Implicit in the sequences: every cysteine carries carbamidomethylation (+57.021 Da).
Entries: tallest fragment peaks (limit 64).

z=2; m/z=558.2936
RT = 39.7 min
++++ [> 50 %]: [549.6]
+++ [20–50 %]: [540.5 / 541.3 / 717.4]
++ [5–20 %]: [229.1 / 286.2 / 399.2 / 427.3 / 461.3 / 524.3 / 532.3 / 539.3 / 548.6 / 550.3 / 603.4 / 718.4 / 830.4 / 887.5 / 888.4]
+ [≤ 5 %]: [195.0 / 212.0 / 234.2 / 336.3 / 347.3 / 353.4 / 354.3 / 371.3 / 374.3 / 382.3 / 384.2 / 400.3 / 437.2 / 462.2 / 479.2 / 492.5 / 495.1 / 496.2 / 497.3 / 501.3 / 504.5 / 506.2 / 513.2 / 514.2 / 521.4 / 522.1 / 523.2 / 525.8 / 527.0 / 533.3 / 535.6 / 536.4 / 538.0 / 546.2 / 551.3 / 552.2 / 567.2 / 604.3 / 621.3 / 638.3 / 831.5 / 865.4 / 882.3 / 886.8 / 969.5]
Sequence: NNGINAANLSK
Confidence: confident, 99%
Modified residues: none
Calculated monoisotopic mass: 1114.5731 Da
Mass error: -0.4 ppm
Bond coverage: 10 of 10
Source protein: Flagellar filament 41 kDa core protein (fla, P11089)
Peak labels: 212.0 -> b(2)-NH3+ | 229.1 -> b(2)+ | 234.2 -> y(2)+ | 286.2 -> b(3)+ | 347.3 -> y(3)+ | 371.3 -> a(4)+ | 399.2 -> b(4)+ | 400.3 -> b(4)+ isotope | 461.3 -> y(4)+ | 496.2 -> b(5)-NH3+ | 501.3 -> y(10)++ | 513.2 -> b(5)+ | 532.3 -> y(5)+ | 533.3 -> y(5)+ isotope | 549.6 -> parent-H2O++ | 567.2 -> b(6)-NH3+ | 603.4 -> y(6)+ | 604.3 -> y(6)+ isotope | 638.3 -> b(7)-NH3+ | 717.4 -> y(7)+ | 718.4 -> y(7)+ isotope | 830.4 -> y(8)+ | 831.5 -> y(8)+ isotope | 865.4 -> b(9)-NH3+ | 882.3 -> b(9)+ | 887.5 -> y(9)+ | 888.4 -> y(9)+ isotope | 969.5 -> b(10)+

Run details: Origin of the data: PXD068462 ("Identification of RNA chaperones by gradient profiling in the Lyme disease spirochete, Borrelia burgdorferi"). Source organism: Borreliella burgdorferi. Cell lysate separated on 10-40% glycerol gradient into 20 fractions; filter-aided SDS/urea digestion with trypsin, C18 desalting; nanoAcquity BEH C18 nanoLC, LTQ Orbitrap Velos, top-10 data-dependent CID, label-free. Conditions of this sample: run type: fraction series; strain: B31-5A4; material: cell lysate; medium: BSK-II medium; extract: glycerol gradient 10-40% fraction; fraction: fraction 4. The sample was digested using trypsin. Mass spectrometer: LTQ Orbitrap Velos. Fragmentation method: CID. Expect fragment mass errors of up to 0.5 m/z.